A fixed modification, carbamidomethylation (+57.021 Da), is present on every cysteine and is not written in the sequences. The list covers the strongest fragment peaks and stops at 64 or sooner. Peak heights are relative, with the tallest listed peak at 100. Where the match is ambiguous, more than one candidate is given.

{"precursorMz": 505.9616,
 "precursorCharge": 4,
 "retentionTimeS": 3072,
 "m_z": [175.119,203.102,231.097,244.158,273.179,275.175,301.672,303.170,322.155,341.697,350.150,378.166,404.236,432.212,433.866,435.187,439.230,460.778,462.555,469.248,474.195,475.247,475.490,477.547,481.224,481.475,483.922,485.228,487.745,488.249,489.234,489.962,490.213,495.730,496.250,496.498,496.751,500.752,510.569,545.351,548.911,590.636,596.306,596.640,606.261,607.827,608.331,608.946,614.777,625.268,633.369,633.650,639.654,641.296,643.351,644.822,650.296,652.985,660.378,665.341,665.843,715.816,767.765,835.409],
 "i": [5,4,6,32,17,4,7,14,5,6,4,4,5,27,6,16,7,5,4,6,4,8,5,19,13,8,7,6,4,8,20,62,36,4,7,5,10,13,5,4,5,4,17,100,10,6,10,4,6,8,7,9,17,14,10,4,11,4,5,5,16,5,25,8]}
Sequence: M[+15.9949]GGDDVMACVHDDN[+0.9840]GRVR
Posterior probability: 75%
Alternatives: MGGDDVM[+15.9949]ACVHDDN[+0.9840]GRVR (20%)
Protein match: DOMON domain-containing protein FRRS1L (Frrs1l, B1AXV0)
Protein's organism: Mus musculus
Measured neutral mass: 2019.817 Da
What each peak is (first sequence): y1 175.119; y4++ 244.158; y5++ 301.672; y11+++ 433.866; y12+++ 477.547; y8++ 485.228; p-CH4SO++++ 489.962; p-CH4SO++++ 13C 490.213; y13+++ 510.569; y14+++ 548.911; y16+++ 606.261; y10++ 614.777; y17+++ 625.268; y11-H2O++ 641.296; y11++ 650.296; y12++ 715.816; b14++ 767.765

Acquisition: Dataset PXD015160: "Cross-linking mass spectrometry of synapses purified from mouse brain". The sample was sourced from Mus musculus. Sample conditions: material: hippocampal synaptosomes; treatment: DSSO cross-linking. The sample was digested using trypsin. Acquired on LTQ Orbitrap with CID.